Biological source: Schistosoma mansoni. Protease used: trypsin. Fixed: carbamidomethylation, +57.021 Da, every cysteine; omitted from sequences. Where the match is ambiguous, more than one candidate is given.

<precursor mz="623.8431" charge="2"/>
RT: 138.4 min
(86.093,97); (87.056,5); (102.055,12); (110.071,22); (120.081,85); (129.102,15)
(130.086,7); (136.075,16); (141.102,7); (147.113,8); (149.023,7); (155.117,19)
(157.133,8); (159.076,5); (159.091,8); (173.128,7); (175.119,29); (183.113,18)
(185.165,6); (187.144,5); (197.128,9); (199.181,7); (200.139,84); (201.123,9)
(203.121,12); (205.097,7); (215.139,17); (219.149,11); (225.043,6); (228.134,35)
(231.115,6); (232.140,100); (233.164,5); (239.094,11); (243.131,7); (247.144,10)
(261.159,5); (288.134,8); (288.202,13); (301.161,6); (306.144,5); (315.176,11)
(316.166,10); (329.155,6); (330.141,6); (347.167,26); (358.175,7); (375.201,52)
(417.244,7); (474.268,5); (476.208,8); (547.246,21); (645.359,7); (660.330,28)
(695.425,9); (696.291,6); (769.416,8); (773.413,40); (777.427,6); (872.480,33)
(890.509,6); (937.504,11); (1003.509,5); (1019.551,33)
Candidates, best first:
1. NLFVILAEN(deam)GR - high, 99%
PTMs: deamidation on N9; Formula: C56H91N15O17; Precursor error: -0.1 ppm; Cleavages seen: 9 of 10; Source protein: Oligomycin sensitivity conferral protein (G4LWT1); Order not shown by the fragments: N1-L2
Annotation:
(86.093,97) "?"; (87.056,5) "a1+"; (102.055,12) "imm. E"; (110.071,22) "?"; (120.081,85) "imm. F"; (129.102,15) "?"
(130.086,7) "?"; (136.075,16) "?"; (141.102,7) "?"; (147.113,8) "?"; (149.023,7) "?"; (155.117,19) "?"
(157.133,8) "?"; (159.076,5) "?"; (159.091,8) "?"; (173.128,7) "?"; (175.119,29) "y1+"; (183.113,18) "?"
(185.165,6) "?"; (187.144,5) "?"; (197.128,9) "?"; (199.181,7) "?"; (200.139,84) "a2+"; (201.123,9) "?"
(203.121,12) "?"; (205.097,7) "?"; (215.139,17) "?"; (219.149,11) "internal FV-CO"; (225.043,6) "?"; (228.134,35) "b2+"
(231.115,6) "?"; (232.140,100) "y2+"; (233.164,5) "internal LF-CO"; (239.094,11) "?"; (243.131,7) "?"; (247.144,10) "internal FV"
(261.159,5) "internal LF"; (288.134,8) "?"; (288.202,13) "?"; (301.161,6) "?"; (306.144,5) "?"; (315.176,11) "?"
(316.166,10) "?"; (329.155,6) "y3-H2O+"; (330.141,6) "y3-NH3+"; (347.167,26) "y3+"; (358.175,7) "b3-NH3+"; (375.201,52) "b3+"
(417.244,7) "?"; (474.268,5) "b4+"; (476.208,8) "y4+"; (547.246,21) "y5+"; (645.359,7) "?"; (660.330,28) "y6+"
(695.425,9) "?"; (696.291,6) "?"; (769.416,8) "?"; (773.413,40) "y7+"; (777.427,6) "?"; (872.480,33) "y8+"
(890.509,6) "?"; (937.504,11) "?"; (1003.509,5) "?"; (1019.551,33) "y9+"